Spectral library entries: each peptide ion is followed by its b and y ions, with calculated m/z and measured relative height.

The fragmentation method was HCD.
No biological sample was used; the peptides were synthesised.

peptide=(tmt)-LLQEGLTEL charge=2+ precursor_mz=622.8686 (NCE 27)
132.102 / 60 y1
261.145 / 160 y2
343.254 / 70 b1
362.192 / 280 y3
456.338 / 110 b2
475.276 / 100 y4
584.397 / 290 b3
713.440 / 320 b4
770.461 / 779 b5
883.545 / 999 b6
984.593 / 619 b7
1113.635 / 150 b8

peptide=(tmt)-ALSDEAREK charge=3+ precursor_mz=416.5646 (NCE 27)
147.113 / 160 y1
252.150 / 529 y4^2
301.207 / 400 b1
316.672 / 669 y5^2
374.185 / 170 y6^2
414.291 / 599 b2
417.701 / 100 y7^2
432.257 / 100 y3
486.769 / 160 b7^2
501.323 / 420 b3
503.294 / 470 y4
551.291 / 400 b8^2
616.350 / 999 b4
632.336 / 260 y5
745.393 / 190 b5
747.363 / 160 y6
834.395 / 100 y7

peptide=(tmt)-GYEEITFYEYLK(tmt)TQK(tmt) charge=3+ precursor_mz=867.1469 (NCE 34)
376.276 / 666 y1
481.824 / 333 y4^2
504.334 / 333 y2
538.366 / 333 y5^2
579.298 / 333 b3
605.382 / 999 y3
619.897 / 999 y6^2
708.340 / 666 b4
821.424 / 333 b5
890.008 / 333 y10^2
922.472 / 333 b6
962.640 / 333 y4
998.029 / 333 b12^2

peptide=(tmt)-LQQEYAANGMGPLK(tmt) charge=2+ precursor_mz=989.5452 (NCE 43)
343.254 / 989 b1
376.276 / 999 y1
471.313 / 849 b2
489.360 / 80 y2
586.413 / 420 y3
599.371 / 519 b3
643.434 / 619 y4
728.414 / 849 b4
774.474 / 110 y5
831.496 / 210 y6
891.477 / 450 b5
945.539 / 140 y7
962.514 / 360 b6
1016.576 / 80 y8
1033.552 / 120 b7
1087.613 / 40 y9
1147.594 / 100 b8
1204.616 / 120 b9
1250.677 / 30 y10
1379.719 / 20 y11
1392.678 / 30 b11